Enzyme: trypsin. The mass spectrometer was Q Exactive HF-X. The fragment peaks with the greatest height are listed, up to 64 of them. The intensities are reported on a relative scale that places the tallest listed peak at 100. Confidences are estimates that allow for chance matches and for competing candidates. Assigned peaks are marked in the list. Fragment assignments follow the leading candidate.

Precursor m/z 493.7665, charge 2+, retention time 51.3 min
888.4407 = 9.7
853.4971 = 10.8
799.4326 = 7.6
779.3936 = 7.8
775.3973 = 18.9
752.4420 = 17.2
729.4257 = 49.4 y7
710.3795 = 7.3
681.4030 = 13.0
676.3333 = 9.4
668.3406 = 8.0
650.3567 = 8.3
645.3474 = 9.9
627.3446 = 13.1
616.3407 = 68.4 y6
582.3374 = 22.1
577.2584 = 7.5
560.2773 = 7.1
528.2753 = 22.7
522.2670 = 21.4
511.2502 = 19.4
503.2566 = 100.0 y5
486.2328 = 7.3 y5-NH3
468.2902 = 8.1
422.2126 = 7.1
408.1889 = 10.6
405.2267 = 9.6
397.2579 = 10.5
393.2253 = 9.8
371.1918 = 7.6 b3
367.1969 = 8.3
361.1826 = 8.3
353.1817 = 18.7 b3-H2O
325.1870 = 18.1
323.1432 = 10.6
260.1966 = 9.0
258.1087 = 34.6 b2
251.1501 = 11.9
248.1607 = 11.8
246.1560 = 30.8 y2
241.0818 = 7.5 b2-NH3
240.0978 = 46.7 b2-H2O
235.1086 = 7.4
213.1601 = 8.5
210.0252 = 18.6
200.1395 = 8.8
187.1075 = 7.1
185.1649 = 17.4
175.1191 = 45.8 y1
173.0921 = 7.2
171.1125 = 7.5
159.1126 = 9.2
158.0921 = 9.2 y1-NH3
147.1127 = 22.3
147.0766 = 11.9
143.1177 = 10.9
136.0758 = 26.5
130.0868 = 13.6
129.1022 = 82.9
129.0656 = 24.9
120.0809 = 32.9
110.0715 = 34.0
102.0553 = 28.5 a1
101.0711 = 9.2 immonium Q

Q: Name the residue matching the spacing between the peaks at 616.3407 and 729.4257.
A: Taking the difference yields 113.0850, in agreement with leucine or isoleucine (L/I), residue mass 113.0841.

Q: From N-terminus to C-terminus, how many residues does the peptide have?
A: The peptide is 9 residues long.

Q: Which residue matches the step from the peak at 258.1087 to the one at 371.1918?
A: It works out to 113.0831, which fits leucine or isoleucine (L/I) (residue mass 113.0841).

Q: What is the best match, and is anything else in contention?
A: EQILGAEAR - 99%

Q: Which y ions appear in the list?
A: y1, y2, y5, y6 and y7.

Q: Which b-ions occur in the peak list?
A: b2 and b3.

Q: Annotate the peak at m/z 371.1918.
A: The peak at m/z 371.1918 is the ion b3, which here means the first 3 residues (EQI), charge 1+.